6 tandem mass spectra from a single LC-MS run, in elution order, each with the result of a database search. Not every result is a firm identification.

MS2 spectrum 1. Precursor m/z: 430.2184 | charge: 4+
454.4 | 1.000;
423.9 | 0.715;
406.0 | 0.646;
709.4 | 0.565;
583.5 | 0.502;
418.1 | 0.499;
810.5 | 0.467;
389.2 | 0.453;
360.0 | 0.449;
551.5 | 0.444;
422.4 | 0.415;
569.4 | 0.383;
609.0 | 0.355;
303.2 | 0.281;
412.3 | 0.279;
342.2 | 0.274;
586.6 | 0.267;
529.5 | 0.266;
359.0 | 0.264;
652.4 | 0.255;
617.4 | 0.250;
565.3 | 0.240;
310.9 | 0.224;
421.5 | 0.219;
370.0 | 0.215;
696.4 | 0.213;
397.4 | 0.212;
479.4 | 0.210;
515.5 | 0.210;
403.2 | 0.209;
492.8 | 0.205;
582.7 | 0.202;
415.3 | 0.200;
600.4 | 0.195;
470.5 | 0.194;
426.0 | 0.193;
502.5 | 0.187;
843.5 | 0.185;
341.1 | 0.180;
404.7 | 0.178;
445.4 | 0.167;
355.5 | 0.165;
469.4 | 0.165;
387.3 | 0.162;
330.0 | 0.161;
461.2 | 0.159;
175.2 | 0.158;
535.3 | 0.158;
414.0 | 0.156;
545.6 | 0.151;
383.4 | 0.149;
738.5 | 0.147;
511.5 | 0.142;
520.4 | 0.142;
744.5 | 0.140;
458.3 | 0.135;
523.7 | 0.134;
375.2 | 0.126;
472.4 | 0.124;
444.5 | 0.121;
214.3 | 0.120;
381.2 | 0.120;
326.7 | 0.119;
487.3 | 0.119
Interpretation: IKHEGMNPTGSFKDR selected as M+1 (confidence 0.99)
Elemental formula: C73H117N23O23S
Calculated monoisotopic mass: 1715.8413 Da
Backbone bonds with an ion: 6 of 14
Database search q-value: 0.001
Peak assignments:
454.4 | 1.000 (y8 2+ or b8 2+);
423.9 | 0.715 (?);
406.0 | 0.646 (y7 2+ or b7 2+);
709.4 | 0.565 (y6);
583.5 | 0.502 (?);
418.1 | 0.499 (y3);
810.5 | 0.467 (y7 or b7);
389.2 | 0.453 (?);
360.0 | 0.449 (?);
551.5 | 0.444 (?);
422.4 | 0.415 (?);
569.4 | 0.383 (?);
609.0 | 0.355 (?);
303.2 | 0.281 (?);
412.3 | 0.279 (?);
342.2 | 0.274 (?);
586.6 | 0.267 (?);
529.5 | 0.266 (?);
359.0 | 0.264 (?);
652.4 | 0.255 (y5);
617.4 | 0.250 (?);
565.3 | 0.240 (y4 or b5);
310.9 | 0.224 (?);
421.5 | 0.219 (?);
370.0 | 0.215 (?);
696.4 | 0.213 (b6);
397.4 | 0.212 (?);
479.4 | 0.210 (?);
515.5 | 0.210 (?);
403.2 | 0.209 (?);
492.8 | 0.205 (?);
582.7 | 0.202 (?);
415.3 | 0.200 (?);
600.4 | 0.195 (?);
470.5 | 0.194 (?);
426.0 | 0.193 (?);
502.5 | 0.187 (?);
843.5 | 0.185 (?);
341.1 | 0.180 (?);
404.7 | 0.178 (?);
445.4 | 0.167 (b8-H2O 2+ or y8-H2O 2+);
355.5 | 0.165 (?);
469.4 | 0.165 (?);
387.3 | 0.162 (?);
330.0 | 0.161 (?);
461.2 | 0.159 (?);
175.2 | 0.158 (y1);
535.3 | 0.158 (?);
414.0 | 0.156 (?);
545.6 | 0.151 (?);
383.4 | 0.149 (?);
738.5 | 0.147 (y13 2+);
511.5 | 0.142 (y9 2+);
520.4 | 0.142 (?);
744.5 | 0.140 (?);
458.3 | 0.135 (?);
523.7 | 0.134 (?);
375.2 | 0.126 (?);
472.4 | 0.124 (?);
444.5 | 0.121 (?);
214.3 | 0.120 (?);
381.2 | 0.120 (?);
326.7 | 0.119 (?);
487.3 | 0.119 (?)

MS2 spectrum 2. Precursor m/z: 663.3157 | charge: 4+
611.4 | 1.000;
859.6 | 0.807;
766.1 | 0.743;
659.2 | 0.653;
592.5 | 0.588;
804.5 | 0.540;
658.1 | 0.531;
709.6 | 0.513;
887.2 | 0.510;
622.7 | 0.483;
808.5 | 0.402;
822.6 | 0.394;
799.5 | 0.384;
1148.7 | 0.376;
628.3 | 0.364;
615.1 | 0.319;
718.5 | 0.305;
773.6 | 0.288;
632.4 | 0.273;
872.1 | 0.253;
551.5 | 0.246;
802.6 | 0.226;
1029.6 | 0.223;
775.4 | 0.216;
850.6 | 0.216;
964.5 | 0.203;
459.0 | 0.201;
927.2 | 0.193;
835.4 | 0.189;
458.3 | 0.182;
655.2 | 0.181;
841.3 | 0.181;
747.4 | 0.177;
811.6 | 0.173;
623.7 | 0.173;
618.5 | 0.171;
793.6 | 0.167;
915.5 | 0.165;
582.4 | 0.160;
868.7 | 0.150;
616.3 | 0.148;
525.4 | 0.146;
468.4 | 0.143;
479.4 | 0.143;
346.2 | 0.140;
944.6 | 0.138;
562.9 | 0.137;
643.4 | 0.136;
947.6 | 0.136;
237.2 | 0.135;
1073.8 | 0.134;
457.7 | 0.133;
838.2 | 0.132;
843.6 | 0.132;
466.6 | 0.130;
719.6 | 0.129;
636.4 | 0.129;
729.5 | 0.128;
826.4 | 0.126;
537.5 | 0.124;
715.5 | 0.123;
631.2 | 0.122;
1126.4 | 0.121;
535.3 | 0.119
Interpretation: HVQNITDVGHLTDDGDQGEDKVEK selected as M+1 (confidence 0.99)
Elemental formula: C109H173N33O44
Calculated monoisotopic mass: 2648.2314 Da
Backbone bonds with an ion: 13 of 23
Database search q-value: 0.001
Peak assignments:
611.4 | 1.000 (?);
859.6 | 0.807 (b16 2+);
766.1 | 0.743 (?);
659.2 | 0.653 (?);
592.5 | 0.588 (b5);
804.5 | 0.540 (y7);
658.1 | 0.531 (?);
709.6 | 0.513 (?);
887.2 | 0.510 (?);
622.7 | 0.483 (?);
808.5 | 0.402 (b7);
822.6 | 0.394 (?);
799.5 | 0.384 (?);
1148.7 | 0.376 (?);
628.3 | 0.364 (?);
615.1 | 0.319 (y17 3+);
718.5 | 0.305 (y13 2+);
773.6 | 0.288 (b14 2+);
632.4 | 0.273 (?);
872.1 | 0.253 (y16 2+);
551.5 | 0.246 (b10 2+);
802.6 | 0.226 (?);
1029.6 | 0.223 (y19 2+);
775.4 | 0.216 (?);
850.6 | 0.216 (b16-H2O 2+);
964.5 | 0.203 (b9);
459.0 | 0.201 (?);
927.2 | 0.193 (?);
835.4 | 0.189 (?);
458.3 | 0.182 (?);
655.2 | 0.181 (?);
841.3 | 0.181 (?);
747.4 | 0.177 (y6);
811.6 | 0.173 (?);
623.7 | 0.173 (?);
618.5 | 0.171 (y5);
793.6 | 0.167 (?);
915.5 | 0.165 (y8-NH3);
582.4 | 0.160 (?);
868.7 | 0.150 (?);
616.3 | 0.148 (?);
525.4 | 0.146 (?);
468.4 | 0.143 (?);
479.4 | 0.143 (b4);
346.2 | 0.140 (?);
944.6 | 0.138 (?);
562.9 | 0.137 (y15 3+);
643.4 | 0.136 (?);
947.6 | 0.136 (b9-NH3);
237.2 | 0.135 (b2);
1073.8 | 0.134 (?);
457.7 | 0.133 (?);
838.2 | 0.132 (?);
843.6 | 0.132 (y15 2+);
466.6 | 0.130 (?);
719.6 | 0.129 (?);
636.4 | 0.129 (?);
729.5 | 0.128 (y6-H2O);
826.4 | 0.126 (?);
537.5 | 0.124 (?);
715.5 | 0.123 (?);
631.2 | 0.122 (?);
1126.4 | 0.121 (?);
535.3 | 0.119 (?)

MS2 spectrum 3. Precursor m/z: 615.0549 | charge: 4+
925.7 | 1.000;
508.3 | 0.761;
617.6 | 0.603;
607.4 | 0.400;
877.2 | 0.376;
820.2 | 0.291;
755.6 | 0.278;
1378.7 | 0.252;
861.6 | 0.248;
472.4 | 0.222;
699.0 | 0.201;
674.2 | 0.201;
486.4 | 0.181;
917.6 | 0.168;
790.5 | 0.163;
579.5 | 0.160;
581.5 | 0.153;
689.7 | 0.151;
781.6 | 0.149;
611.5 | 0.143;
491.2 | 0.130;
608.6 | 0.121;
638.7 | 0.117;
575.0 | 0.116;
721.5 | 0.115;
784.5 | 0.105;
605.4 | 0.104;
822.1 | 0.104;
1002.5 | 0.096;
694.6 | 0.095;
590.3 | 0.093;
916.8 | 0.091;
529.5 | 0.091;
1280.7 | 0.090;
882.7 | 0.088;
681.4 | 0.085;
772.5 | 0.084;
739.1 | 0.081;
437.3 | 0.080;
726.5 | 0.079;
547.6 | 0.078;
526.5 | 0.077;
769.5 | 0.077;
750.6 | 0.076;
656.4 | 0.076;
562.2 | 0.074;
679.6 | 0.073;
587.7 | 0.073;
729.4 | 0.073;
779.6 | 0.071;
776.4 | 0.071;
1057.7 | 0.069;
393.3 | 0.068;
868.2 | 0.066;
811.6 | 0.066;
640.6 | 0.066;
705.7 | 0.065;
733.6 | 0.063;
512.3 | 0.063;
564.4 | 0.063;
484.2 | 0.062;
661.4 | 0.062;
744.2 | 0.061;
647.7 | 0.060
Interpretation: NHANAVPNEYAQYRQEVPVEK selected as M+1 (confidence 0.98)
Elemental formula: C107H162N32O35
Calculated monoisotopic mass: 2455.1880 Da
Backbone bonds with an ion: 10 of 20
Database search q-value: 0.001
Peak assignments:
925.7 | 1.000 (y15 2+);
508.3 | 0.761 (b5);
617.6 | 0.603 (y15 3+);
607.4 | 0.400 (b6);
877.2 | 0.376 (y14 2+);
820.2 | 0.291 (y13 2+);
755.6 | 0.278 (y12 2+);
1378.7 | 0.252 (?);
861.6 | 0.248 (?);
472.4 | 0.222 (y4);
699.0 | 0.201 (?);
674.2 | 0.201 (y11 2+);
486.4 | 0.181 (?);
917.6 | 0.168 (?);
790.5 | 0.163 (a8);
579.5 | 0.160 (?);
581.5 | 0.153 (?);
689.7 | 0.151 (?);
781.6 | 0.149 (y20 3+);
611.5 | 0.143 (?);
491.2 | 0.130 (b5-NH3);
608.6 | 0.121 (b6 isotope);
638.7 | 0.117 (y10 2+);
575.0 | 0.116 (?);
721.5 | 0.115 (?);
784.5 | 0.105 (?);
605.4 | 0.104 (?);
822.1 | 0.104 (?);
1002.5 | 0.096 (?);
694.6 | 0.095 (?);
590.3 | 0.093 (b6-NH3);
916.8 | 0.091 (?);
529.5 | 0.091 (?);
1280.7 | 0.090 (?);
882.7 | 0.088 (?);
681.4 | 0.085 (?);
772.5 | 0.084 (?);
739.1 | 0.081 (?);
437.3 | 0.080 (b4);
726.5 | 0.079 (?);
547.6 | 0.078 (?);
526.5 | 0.077 (?);
769.5 | 0.077 (?);
750.6 | 0.076 (?);
656.4 | 0.076 (?);
562.2 | 0.074 (?);
679.6 | 0.073 (?);
587.7 | 0.073 (?);
729.4 | 0.073 (?);
779.6 | 0.071 (?);
776.4 | 0.071 (?);
1057.7 | 0.069 (?);
393.3 | 0.068 (?);
868.2 | 0.066 (?);
811.6 | 0.066 (?);
640.6 | 0.066 (?);
705.7 | 0.065 (?);
733.6 | 0.063 (?);
512.3 | 0.063 (?);
564.4 | 0.063 (?);
484.2 | 0.062 (?);
661.4 | 0.062 (?);
744.2 | 0.061 (?);
647.7 | 0.060 (?)

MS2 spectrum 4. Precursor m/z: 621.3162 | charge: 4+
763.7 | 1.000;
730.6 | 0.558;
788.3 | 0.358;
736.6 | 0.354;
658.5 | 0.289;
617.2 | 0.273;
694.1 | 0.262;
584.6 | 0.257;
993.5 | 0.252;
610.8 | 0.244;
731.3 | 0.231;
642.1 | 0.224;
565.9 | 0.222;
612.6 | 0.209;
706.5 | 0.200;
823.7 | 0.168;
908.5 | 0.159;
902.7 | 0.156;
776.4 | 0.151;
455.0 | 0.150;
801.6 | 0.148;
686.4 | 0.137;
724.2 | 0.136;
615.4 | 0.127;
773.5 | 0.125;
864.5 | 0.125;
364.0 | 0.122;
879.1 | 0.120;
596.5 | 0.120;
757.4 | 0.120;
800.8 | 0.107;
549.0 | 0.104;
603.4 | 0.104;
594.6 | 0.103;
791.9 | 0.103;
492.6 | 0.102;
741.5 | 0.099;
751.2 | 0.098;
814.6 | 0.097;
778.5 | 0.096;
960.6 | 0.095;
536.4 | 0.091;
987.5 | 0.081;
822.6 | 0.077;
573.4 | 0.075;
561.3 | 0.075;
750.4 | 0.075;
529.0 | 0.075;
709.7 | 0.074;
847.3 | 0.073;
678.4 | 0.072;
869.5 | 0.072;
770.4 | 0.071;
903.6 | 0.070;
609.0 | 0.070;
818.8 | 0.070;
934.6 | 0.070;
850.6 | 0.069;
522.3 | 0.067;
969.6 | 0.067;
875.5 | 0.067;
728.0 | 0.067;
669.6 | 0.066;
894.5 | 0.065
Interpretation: H[+57.0215]VIRDTEYEDALAGEIGRQPR (confidence 0.40) or [+57.0215]-HVIRDTEYEDALAGEIGRQPR (confidence 0.35) or HVIRD[+57.0215]TEYEDALAGEIGRQPR (confidence 0.10) or anything else (confidence 0.15)
Peak assignments (top candidate):
763.7 | 1.000 (y20 3+);
730.6 | 0.558 (y19 3+);
788.3 | 0.358 (y14 2+);
736.6 | 0.354 (?);
658.5 | 0.289 (b10 2+);
617.2 | 0.273 (prec-H2O 4+);
694.1 | 0.262 (b11 2+);
584.6 | 0.257 (y11 2+);
993.5 | 0.252 (?);
610.8 | 0.244 (?);
731.3 | 0.231 (?);
642.1 | 0.224 (y12 2+);
565.9 | 0.222 (?);
612.6 | 0.209 (?);
706.5 | 0.200 (y13 2+);
823.7 | 0.168 (?);
908.5 | 0.159 (b7);
902.7 | 0.156 (?);
776.4 | 0.151 (?);
455.0 | 0.150 (?);
801.6 | 0.148 (?);
686.4 | 0.137 (?);
724.2 | 0.136 (?);
615.4 | 0.127 (?);
773.5 | 0.125 (?);
864.5 | 0.125 (?);
364.0 | 0.122 (?);
879.1 | 0.120 (b15 2+);
596.5 | 0.120 (?);
757.4 | 0.120 (?);
800.8 | 0.107 (?);
549.0 | 0.104 (y10 2+);
603.4 | 0.104 (?);
594.6 | 0.103 (?);
791.9 | 0.103 (?);
492.6 | 0.102 (?);
741.5 | 0.099 (b12-H2O 2+);
751.2 | 0.098 (?);
814.6 | 0.097 (b14 2+);
778.5 | 0.096 (?);
960.6 | 0.095 (y17 2+);
536.4 | 0.091 (b8 2+);
987.5 | 0.081 (?);
822.6 | 0.077 (?);
573.4 | 0.075 (?);
561.3 | 0.075 (?);
750.4 | 0.075 (b12 2+);
529.0 | 0.075 (?);
709.7 | 0.074 (?);
847.3 | 0.073 (?);
678.4 | 0.072 (b5);
869.5 | 0.072 (?);
770.4 | 0.071 (?);
903.6 | 0.070 (?);
609.0 | 0.070 (?);
818.8 | 0.070 (?);
934.6 | 0.070 (?);
850.6 | 0.069 (?);
522.3 | 0.067 (?);
969.6 | 0.067 (?);
875.5 | 0.067 (?);
728.0 | 0.067 (?);
669.6 | 0.066 (?);
894.5 | 0.065 (?)

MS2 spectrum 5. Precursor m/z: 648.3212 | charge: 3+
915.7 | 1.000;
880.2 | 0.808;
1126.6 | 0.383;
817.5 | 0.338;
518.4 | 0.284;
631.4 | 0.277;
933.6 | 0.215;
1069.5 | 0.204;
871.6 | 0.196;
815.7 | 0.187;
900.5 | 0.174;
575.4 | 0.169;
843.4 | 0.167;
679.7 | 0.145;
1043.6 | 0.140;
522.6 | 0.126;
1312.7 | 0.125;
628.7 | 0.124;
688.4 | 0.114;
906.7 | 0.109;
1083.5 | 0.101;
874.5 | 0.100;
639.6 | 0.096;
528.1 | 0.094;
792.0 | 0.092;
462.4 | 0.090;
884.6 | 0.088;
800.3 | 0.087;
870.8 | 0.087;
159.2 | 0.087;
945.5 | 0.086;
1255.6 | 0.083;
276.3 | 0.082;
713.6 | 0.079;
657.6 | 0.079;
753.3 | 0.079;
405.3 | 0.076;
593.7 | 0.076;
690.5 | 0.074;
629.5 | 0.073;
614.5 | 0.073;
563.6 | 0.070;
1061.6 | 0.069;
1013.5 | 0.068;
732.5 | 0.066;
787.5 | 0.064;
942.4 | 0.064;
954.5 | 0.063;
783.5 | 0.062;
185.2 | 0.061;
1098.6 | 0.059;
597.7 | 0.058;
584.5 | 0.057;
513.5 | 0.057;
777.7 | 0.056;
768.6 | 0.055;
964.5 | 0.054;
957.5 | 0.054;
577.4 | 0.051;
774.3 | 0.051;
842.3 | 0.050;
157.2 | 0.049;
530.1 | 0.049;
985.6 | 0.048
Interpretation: IAEERD[+57.0215]EPEWLLETR (confidence 0.25) or IAEE[+57.0215]RDEPEWLLETR (confidence 0.25) or IAEERDE[+57.0215]PEWLLETR (confidence 0.15) or IAE[+57.0215]ERDEPEWLLETR (confidence 0.05) or anything else (confidence 0.30)
Peak assignments (top candidate):
915.7 | 1.000 (y14 2+);
880.2 | 0.808 (y13 2+);
1126.6 | 0.383 (b9);
817.5 | 0.338 (y6);
518.4 | 0.284 (y4);
631.4 | 0.277 (y5);
933.6 | 0.215 (?);
1069.5 | 0.204 (?);
871.6 | 0.196 (?);
815.7 | 0.187 (y12 2+);
900.5 | 0.174 (b7);
575.4 | 0.169 (?);
843.4 | 0.167 (?);
679.7 | 0.145 (?);
1043.6 | 0.140 (y8);
522.6 | 0.126 (y8 2+);
1312.7 | 0.125 (b10);
628.7 | 0.124 (?);
688.4 | 0.114 (?);
906.7 | 0.109 (y14-H2O 2+);
1083.5 | 0.101 (?);
874.5 | 0.100 (?);
639.6 | 0.096 (?);
528.1 | 0.094 (?);
792.0 | 0.092 (?);
462.4 | 0.090 (?);
884.6 | 0.088 (?);
800.3 | 0.087 (?);
870.8 | 0.087 (?);
159.2 | 0.087 (imm. W);
945.5 | 0.086 (?);
1255.6 | 0.083 (?);
276.3 | 0.082 (y2);
713.6 | 0.079 (b11 2+);
657.6 | 0.079 (?);
753.3 | 0.079 (?);
405.3 | 0.076 (y3);
593.7 | 0.076 (?);
690.5 | 0.074 (?);
629.5 | 0.073 (?);
614.5 | 0.073 (y5-NH3);
563.6 | 0.070 (?);
1061.6 | 0.069 (?);
1013.5 | 0.068 (?);
732.5 | 0.066 (?);
787.5 | 0.064 (?);
942.4 | 0.064 (?);
954.5 | 0.063 (?);
783.5 | 0.062 (?);
185.2 | 0.061 (b2);
1098.6 | 0.059 (?);
597.7 | 0.058 (?);
584.5 | 0.057 (?);
513.5 | 0.057 (y8-H2O 2+);
777.7 | 0.056 (?);
768.6 | 0.055 (?);
964.5 | 0.054 (?);
957.5 | 0.054 (?);
577.4 | 0.051 (?);
774.3 | 0.051 (?);
842.3 | 0.050 (?);
157.2 | 0.049 (?);
530.1 | 0.049 (?);
985.6 | 0.048 (?)

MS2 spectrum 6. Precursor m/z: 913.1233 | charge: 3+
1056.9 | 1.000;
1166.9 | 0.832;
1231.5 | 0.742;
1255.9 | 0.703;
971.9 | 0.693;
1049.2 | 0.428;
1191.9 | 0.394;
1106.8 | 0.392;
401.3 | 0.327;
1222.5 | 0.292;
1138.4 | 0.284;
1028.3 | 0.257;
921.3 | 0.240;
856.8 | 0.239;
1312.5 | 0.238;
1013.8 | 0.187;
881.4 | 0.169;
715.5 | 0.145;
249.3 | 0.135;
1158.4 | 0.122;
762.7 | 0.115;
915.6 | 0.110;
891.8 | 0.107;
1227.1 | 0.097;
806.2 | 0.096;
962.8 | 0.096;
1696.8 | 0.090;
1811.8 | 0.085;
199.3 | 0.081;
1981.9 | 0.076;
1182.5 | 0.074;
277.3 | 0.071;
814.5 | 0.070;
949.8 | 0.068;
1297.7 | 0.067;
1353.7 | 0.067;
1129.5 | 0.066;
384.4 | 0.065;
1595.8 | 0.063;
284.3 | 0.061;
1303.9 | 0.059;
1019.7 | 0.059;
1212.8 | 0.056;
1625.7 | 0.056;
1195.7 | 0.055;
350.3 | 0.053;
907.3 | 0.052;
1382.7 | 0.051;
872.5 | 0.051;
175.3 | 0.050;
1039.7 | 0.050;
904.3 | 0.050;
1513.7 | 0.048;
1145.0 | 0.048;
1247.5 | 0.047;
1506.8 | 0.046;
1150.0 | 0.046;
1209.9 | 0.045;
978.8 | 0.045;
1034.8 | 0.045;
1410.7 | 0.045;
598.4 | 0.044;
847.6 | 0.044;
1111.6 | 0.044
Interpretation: unidentified

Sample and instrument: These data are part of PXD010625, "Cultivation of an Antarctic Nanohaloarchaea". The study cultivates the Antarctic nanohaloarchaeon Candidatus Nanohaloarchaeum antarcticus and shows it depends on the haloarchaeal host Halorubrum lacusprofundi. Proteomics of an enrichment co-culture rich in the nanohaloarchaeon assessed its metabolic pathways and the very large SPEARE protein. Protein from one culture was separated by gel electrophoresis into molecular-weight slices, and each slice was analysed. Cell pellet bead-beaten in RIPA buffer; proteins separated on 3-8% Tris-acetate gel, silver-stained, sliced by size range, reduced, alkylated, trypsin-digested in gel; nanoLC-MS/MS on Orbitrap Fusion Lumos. The sample: run type: fraction series; organism: Candidatus Nanohaloarchaeum antarcticus with Halorubrum lacusprofundi (enrichment co-culture); material: cells (whole cell protein extract); extract: SDS-PAGE gel slice, in-gel trypsin digest; fraction: gel slice 52-95 kDa. The protease here was trypsin. Instrument: Orbitrap Fusion Lumos. Expect fragment mass errors of up to 0.5 m/z.